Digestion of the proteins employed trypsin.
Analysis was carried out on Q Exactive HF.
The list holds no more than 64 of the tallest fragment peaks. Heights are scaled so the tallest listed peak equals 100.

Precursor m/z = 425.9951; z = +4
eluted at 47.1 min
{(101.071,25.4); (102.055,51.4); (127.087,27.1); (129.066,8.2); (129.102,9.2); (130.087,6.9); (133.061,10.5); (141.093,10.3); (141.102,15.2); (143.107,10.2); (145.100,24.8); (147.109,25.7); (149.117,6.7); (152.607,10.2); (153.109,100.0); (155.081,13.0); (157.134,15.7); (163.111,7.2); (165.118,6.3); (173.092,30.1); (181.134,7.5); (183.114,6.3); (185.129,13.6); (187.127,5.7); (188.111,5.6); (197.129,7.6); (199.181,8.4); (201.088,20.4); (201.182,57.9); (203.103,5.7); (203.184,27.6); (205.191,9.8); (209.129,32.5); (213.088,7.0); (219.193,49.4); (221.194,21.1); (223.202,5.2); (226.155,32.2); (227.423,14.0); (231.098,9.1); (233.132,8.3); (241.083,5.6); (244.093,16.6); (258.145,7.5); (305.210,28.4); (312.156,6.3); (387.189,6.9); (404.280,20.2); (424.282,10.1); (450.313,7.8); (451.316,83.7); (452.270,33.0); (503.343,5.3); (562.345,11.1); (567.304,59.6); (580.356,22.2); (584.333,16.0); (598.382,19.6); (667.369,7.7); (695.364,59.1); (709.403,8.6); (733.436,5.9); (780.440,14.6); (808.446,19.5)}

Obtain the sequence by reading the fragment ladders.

Since the precursor at m/z 425.9951 has charge 4+, its neutral mass is 1699.951 Da.

y ladder from the C-terminus, baseline water + proton = 19.018:
y1 451.316: +432.298 = K(+304.21)
y2 580.356: +129.040 = E
y3 709.403: +129.047 = E
y4 780.440: +71.037 = A
How far from the last y ion to MH+? 920.52 = a gap that this step does not resolve

b ions in order from the N-terminus, measured from a proton (1.007):
b2 567.304: +566.297 = maybe D + F, or M + M, after taking off the terminal +304.21; order not shown
b3 695.364: +128.060 = Q
b4 808.446: +113.082 = L/I

From b 808.446, y 780.440 and the neutral mass: 113.08 = L/I

The steps fix [566.297 Da]QLLAEEK(itraq8), where a mass stands for residues that they leave open. Any L could be I.

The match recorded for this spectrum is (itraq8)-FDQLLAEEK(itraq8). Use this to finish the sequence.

566.297: (itraq8)-FD, 566.301 by calculation
The whole peptide comes to 1699.961 Da, against 1699.951 measured.

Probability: 0.99
Marked peaks: 451.32 [y1+]; 580.36 [y2+]; 709.40 [y3+]; 780.44 [y4+]; 567.30 [b2+]; 695.36 [b3+]; 808.45 [b4+]; 562.35 [y2-H2O+]; 424.28 [a1+]; 667.37 [a3+]; 101.07 [imm(Q)]; 102.06 [imm(E)]; 305.21 [cleaved tag]